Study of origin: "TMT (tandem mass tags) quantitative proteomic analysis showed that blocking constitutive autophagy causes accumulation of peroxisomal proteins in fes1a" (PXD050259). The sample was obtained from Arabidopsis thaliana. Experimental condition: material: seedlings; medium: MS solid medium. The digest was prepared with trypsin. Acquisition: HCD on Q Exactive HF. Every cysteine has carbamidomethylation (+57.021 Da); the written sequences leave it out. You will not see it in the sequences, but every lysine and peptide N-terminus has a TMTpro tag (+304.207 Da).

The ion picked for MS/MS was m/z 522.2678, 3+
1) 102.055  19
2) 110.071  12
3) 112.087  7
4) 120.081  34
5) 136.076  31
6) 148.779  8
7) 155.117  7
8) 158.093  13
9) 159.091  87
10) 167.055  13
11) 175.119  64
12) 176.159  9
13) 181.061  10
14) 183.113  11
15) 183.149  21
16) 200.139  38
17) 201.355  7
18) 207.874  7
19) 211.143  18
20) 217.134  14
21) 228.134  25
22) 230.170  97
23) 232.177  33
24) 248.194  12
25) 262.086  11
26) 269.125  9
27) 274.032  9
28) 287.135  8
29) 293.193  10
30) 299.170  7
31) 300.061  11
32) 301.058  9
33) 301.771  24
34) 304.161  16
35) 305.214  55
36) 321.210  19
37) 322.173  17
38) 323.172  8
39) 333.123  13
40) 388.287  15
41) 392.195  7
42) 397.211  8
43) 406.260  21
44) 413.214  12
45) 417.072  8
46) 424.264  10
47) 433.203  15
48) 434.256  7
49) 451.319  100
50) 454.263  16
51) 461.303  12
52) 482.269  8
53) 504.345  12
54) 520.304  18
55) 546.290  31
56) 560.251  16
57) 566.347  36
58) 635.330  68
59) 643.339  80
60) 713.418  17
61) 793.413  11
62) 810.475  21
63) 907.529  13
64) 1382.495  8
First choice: TNDWTPLEER
Est. probability: 99%
Modifications: only the fixed ones
Molecular formula: C62[13C]7H106N16[15N]2O23
Monoisotopic mass: 1563.7854 Da
Bond coverage: 8 of 9
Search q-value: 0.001
Labelled peaks: 102.06 (immonium E), 112.09 (immonium R-NH3), 158.09 (y1-NH3), 159.09 (immonium W), 175.12 (y1), 287.14 (y2-NH3), 304.16 (y2), 305.21 (cleaved tag), 322.17 (y5^2), 406.26 (b1), 433.20 (y3), 520.30 (b2), 546.29 (y4), 635.33 (b3), 643.34 (y5)